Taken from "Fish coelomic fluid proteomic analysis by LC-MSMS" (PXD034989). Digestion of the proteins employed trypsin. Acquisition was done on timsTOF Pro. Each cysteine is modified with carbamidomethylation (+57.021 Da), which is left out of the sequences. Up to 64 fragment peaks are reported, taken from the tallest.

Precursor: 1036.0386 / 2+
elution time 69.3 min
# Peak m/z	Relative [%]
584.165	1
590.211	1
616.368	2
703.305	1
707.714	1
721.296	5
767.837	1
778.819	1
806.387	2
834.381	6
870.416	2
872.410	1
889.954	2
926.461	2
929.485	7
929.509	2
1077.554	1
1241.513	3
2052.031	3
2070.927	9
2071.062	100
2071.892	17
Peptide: HFSVGPAGQLGVNTANNIFK
Match confidence: uncertain, 60%
Assignments:
2071.06,prec
1077.55,y(10)